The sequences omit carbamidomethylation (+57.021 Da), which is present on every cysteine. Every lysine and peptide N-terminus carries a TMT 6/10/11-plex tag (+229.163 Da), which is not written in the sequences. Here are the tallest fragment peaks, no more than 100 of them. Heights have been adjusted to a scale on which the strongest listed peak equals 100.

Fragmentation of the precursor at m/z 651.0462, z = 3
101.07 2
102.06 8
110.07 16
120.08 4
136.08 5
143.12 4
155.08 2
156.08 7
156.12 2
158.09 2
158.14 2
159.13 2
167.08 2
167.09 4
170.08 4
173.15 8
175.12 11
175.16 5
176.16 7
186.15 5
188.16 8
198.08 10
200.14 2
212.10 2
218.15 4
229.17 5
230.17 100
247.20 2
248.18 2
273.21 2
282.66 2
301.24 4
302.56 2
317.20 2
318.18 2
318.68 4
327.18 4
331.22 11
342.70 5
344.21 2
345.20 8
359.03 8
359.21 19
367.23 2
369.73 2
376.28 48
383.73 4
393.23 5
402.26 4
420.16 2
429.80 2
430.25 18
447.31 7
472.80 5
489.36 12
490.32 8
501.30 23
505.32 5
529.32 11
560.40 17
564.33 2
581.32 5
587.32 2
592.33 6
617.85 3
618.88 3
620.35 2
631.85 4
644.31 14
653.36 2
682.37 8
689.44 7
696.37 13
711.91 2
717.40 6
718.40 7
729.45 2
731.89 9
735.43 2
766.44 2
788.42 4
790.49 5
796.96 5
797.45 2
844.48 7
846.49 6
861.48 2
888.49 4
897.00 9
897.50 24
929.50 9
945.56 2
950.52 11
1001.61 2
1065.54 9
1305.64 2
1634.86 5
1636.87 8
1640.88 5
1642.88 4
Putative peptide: EAVKDCTEALK, 99%
Error: +5.3 ppm | Matched intensity: 49% | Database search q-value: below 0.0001 | Protein match: Mitochondrial import receptor subunit TOM34 (Tomm34, Q9CYG7) | Location: 245-255 | Order not fixed by the main ion series: none
Peaks accounted for:
| m/z | ion |
|---|---|
| 102.06 | Imm-E |
| 230.17 | intact tag |
| 331.22 | a1 |
| 359.21 | b1 |
| 376.28 | y1 |
| 402.26 | a2 |
| 430.25 | b2 |
| 489.36 | y2 |
| 501.30 | b5++ |
| 529.32 | b3 |
| 560.40 | y3 |
| 581.32 | b6++ |
| 631.85 | b7++ |
| 689.44 | y4 |
| 696.37 | b8++ |
| 711.91 | y8++ |
| 731.89 | b9++ |
| 788.42 | b10++ |
| 790.49 | y5 |
| 796.96 | y10++ |
| 950.52 | y6 |
| 1001.61 | b5 |
| 1065.54 | y7 |

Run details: The biological source of the sample is Mus musculus. Recorded for this sample: material: skeletal muscle. The proteins underwent trypsin digestion. Acquired on Q Exactive HF.